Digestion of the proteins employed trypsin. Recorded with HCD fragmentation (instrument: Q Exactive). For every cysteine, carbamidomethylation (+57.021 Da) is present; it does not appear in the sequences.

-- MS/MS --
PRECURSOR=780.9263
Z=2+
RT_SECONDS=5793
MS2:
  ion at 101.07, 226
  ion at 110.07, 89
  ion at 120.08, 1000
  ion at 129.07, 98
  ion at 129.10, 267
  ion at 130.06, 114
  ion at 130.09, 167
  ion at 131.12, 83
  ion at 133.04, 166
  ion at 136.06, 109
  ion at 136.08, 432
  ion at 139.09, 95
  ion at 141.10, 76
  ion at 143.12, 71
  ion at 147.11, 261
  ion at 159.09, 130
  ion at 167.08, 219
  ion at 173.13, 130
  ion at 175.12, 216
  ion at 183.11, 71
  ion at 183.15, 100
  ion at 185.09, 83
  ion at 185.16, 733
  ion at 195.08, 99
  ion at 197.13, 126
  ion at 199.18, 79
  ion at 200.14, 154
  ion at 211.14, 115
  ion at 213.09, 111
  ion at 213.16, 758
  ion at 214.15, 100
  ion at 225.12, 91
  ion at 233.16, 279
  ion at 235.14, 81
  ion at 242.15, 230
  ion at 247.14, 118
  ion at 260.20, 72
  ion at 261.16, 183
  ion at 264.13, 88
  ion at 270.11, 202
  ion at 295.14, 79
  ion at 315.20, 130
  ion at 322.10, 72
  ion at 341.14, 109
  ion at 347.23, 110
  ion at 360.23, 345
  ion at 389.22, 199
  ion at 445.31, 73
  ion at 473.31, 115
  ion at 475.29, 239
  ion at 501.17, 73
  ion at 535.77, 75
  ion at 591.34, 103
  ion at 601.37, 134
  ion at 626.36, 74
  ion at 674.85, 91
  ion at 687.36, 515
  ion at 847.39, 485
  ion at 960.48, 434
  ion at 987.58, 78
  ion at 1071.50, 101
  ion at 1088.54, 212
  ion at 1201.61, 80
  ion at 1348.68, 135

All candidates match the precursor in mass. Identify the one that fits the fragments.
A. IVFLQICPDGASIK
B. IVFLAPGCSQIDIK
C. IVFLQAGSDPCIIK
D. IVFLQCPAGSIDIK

A fits best. Matched ions (b and y): 15 for A, 9 for B, 11 for C and 11 for D.

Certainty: 99%
Peak assignments:
| m/z | ion |
|---|---|
| 120.08 | imm(F) |
| 213.16 | b2 |
| 185.16 | a2 |
| 687.36 | y7 |
| 847.39 | y8 |
| 960.48 | y9 |
| 360.23 | b3 |
| 233.16 | int FL-CO |
| 129.10 | y1-H2O |
| 147.11 | y1 |
| 475.29 | y5 |
| 242.15 | int LQ |
| 101.07 | imm(Q) |
| 1088.54 | y10 |
| 270.11 | int PDG |
| 389.22 | int FLQ |
| 261.16 | int FL |
| 130.09 | y1-NH3 |
| 133.04 | imm(C(cam)) |
| 1348.68 | y12 |
| 601.37 | b5 |
| 247.14 | int VF |
| 473.31 | b4 |
| 213.09 | int PD |
| 347.23 | y3 |
| 341.14 | int PDGA |
| 1071.50 | y10-NH3 |
| 214.15 | int LQ-CO |
| 129.07 | int GA |
| 674.85 | y12^2 |
| 185.09 | int PD-CO |
| 1201.61 | y11 |
| 535.77 | y10-H2O^2 |
| 445.31 | a4 |
| 260.20 | y2 |